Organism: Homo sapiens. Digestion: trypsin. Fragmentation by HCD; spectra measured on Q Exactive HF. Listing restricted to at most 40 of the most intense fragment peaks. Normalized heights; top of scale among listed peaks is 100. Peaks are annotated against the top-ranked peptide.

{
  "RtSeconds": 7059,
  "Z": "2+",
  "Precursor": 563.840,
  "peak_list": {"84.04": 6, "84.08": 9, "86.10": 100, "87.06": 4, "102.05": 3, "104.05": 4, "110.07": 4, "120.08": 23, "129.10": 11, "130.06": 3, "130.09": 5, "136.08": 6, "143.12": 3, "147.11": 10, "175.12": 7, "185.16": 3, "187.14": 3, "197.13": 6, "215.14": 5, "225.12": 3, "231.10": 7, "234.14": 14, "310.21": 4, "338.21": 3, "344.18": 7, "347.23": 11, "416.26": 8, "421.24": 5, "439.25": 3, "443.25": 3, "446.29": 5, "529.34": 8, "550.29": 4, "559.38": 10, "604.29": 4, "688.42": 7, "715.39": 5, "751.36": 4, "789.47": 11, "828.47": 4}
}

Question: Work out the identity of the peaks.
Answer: 84.04: a1; 84.08: imm(K-NH3); 86.10: imm(L/I); 102.05: imm(E); 129.10: y1-H2O; 130.09: y1-NH3; 147.11: y1; 187.14: int. IT-CO; 197.13: a2; 215.14: int. IT; 225.12: b2; 231.10: int. TE; 234.14: y2; 310.21: a3; 338.21: b3; 344.18: int. ITE; 347.23: y3; 421.24: b4-H2O; 439.25: b4; 443.25: int. TELV; 446.29: y4; 550.29: b5-H2O; 559.38: y5; 688.42: y6; 789.47: y7

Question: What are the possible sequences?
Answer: [-17.0265]-QLITELVISK, near certain

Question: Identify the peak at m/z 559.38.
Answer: The signal at m/z 559.38 is annotated y5: the last 5 residues (LVISK), charge 1+.

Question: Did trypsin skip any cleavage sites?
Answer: No missed sites.

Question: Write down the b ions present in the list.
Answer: b2, b3 and b4.

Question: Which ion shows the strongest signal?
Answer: Ion imm(L/I) is the peak at m/z 86.10: the immonium ion of leucine or isoleucine.